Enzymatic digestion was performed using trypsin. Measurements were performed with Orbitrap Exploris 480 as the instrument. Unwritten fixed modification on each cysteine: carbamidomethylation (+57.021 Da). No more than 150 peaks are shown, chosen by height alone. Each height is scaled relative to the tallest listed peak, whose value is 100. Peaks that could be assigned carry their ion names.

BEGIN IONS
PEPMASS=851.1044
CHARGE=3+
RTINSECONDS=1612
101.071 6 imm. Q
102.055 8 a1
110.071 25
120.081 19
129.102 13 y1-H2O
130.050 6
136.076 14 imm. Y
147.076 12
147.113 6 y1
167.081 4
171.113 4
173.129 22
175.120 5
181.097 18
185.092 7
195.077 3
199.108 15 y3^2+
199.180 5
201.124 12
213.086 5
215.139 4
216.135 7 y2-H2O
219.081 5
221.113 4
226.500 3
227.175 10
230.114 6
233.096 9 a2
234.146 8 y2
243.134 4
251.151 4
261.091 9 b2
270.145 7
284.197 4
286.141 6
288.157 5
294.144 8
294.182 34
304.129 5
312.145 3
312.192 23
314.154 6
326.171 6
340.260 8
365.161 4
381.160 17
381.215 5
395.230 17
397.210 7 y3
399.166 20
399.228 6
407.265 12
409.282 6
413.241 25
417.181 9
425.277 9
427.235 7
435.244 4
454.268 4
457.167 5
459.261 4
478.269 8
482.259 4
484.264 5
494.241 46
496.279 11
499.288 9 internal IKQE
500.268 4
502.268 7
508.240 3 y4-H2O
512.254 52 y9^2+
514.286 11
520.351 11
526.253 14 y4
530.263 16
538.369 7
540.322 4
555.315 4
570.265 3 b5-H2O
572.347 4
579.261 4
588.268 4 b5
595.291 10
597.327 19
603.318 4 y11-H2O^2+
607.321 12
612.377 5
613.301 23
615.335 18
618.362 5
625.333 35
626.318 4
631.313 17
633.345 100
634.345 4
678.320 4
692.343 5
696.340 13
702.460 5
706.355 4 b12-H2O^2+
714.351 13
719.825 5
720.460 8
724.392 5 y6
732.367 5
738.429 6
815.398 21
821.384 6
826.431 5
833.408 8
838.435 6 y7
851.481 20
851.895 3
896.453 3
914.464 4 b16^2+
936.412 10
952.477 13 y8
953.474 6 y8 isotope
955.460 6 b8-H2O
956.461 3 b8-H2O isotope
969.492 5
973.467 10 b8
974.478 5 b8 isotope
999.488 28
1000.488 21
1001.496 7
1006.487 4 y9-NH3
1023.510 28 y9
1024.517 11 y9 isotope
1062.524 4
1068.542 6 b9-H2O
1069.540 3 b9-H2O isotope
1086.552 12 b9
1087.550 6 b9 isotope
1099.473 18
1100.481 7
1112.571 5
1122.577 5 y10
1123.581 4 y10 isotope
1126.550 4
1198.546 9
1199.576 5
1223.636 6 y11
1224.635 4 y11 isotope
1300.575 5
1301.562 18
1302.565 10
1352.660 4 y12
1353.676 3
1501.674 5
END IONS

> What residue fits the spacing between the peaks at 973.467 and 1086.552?
With a residue mass of 113.084, leucine or isoleucine (L/I) matches the gap of 113.085.

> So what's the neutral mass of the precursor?
Multiplying (m/z − 1.00728) by 3 gives a neutral mass of 2550.291 Da.

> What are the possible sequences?
EMVDIKQEIIETVANNVVEYSK - 99%

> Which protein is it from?
mRNA-binding protein PUF3 (PUF3, Q07807), residues 749 to 770.

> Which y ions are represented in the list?
y1, y2, y3, y4, y6, y7, y8, y9, y10, y11 and y12.

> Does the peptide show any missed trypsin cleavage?
1, namely after K6.

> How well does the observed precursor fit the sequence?
+1.0 ppm, based on a calculated m/z of 851.1035.